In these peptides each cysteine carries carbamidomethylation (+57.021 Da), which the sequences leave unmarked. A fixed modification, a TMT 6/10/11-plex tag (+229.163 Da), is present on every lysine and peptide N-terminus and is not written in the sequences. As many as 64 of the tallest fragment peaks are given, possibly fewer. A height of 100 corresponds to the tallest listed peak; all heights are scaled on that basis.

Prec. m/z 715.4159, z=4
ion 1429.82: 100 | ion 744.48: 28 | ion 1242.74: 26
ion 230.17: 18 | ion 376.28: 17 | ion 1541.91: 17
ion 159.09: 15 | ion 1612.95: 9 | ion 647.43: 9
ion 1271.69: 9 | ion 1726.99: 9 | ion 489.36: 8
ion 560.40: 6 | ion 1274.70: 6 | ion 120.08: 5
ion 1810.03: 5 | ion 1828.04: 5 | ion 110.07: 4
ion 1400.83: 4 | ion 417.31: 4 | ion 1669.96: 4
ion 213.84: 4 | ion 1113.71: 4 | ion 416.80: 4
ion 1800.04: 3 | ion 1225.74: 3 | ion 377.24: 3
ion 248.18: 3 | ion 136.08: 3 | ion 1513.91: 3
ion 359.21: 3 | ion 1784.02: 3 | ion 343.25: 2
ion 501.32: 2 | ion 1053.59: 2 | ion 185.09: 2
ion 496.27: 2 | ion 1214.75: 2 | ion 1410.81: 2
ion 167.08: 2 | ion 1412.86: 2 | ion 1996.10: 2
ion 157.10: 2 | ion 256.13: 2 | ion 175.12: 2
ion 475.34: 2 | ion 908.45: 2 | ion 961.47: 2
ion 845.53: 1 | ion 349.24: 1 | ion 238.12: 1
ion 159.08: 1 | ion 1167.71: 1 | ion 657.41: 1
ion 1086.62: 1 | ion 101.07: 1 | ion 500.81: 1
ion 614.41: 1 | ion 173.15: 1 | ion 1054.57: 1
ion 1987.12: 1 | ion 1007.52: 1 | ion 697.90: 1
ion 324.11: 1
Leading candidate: EAVKNLEWIAGGTWTPSALK
Confidence: confident
Modified residues: only the fixed ones
Formula: C124[13C]12H215N28[15N]3O35
Precursor error: +1.2 ppm
Intensity explained: 79%
Backbone bonds with an ion: 15 of 19
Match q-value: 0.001
Protein match: Collagen alpha-2(VI) chain (COL6A2, P12110)
Location: 689-708
Species: Homo sapiens
Observed mass: 2857.634 Da
What each peak is:
precursor^2: 1429.82
y5: 744.48
b7: 1242.74
cleaved tag: 230.17
y1: 376.28
b9: 1541.91
imm(W): 159.09
b10: 1612.95
y4: 647.43
b12: 1726.99
y2: 489.36
y3: 560.40
b13-H2O: 1810.03
b13: 1828.04
b11: 1669.96
b6: 1113.71
a13: 1800.04
a9: 1513.91
b1: 359.21
a3: 501.32
PS internal: 185.09
a7: 1214.75
b8-H2O: 1410.81
PS-H2O internal: 167.08
b14-H2O: 1996.10
PS-CO internal: 157.10
PSA internal: 256.13
y6: 845.53
PSA-H2O internal: 238.12
GT internal: 159.08
b5^2: 500.81

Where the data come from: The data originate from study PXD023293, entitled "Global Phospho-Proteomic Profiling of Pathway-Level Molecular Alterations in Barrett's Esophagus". The sample material stems from Homo sapiens. Digestion protease: trypsin. MS used: Q Exactive HF-X. Multiply charged fragments may be listed at their singly charged m/z, since the data were charge-deconvoluted.